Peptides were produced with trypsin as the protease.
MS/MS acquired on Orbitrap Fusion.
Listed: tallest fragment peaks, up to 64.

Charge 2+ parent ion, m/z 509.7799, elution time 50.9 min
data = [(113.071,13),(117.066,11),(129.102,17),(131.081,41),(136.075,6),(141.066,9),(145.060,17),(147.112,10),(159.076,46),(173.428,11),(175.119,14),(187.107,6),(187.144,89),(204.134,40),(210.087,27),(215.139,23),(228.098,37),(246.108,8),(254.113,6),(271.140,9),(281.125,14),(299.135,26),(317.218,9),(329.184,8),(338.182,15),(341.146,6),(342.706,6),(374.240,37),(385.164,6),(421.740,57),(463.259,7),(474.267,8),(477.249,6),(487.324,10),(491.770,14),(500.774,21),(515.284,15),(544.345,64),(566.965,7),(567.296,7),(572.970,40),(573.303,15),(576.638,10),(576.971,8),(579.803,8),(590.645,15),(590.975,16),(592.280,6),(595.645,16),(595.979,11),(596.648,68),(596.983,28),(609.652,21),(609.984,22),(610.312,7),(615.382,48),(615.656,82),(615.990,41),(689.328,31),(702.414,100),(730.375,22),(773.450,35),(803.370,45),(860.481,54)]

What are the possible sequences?
GTSASAGIGIGK
How sure: very high, 99%

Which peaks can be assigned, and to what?
129.10 is y1-18, 131.08 is a2, 141.07 is b2-18, 147.11 is y1, 159.08 is b2, 187.11 is y2-17, 204.13 is y2, 228.10 is b3-18, 246.11 is b3, 299.14 is b4-18, 317.22 is y3, 342.71 is y8-18^2, 374.24 is y4, 421.74 is y10-18^2, 487.32 is y5, 500.77 is prec-18^2, 544.35 is y6, 615.38 is y7, 702.41 is y8, 773.45 is y9, 860.48 is y10
Likely co-fragmented peptide: TINPDQMAK (2+, m/z 509.26): 215.14 is b2, 329.18 is b3, 477.25 is y4, 592.28 is y5, 689.33 is y6, 803.37 is y7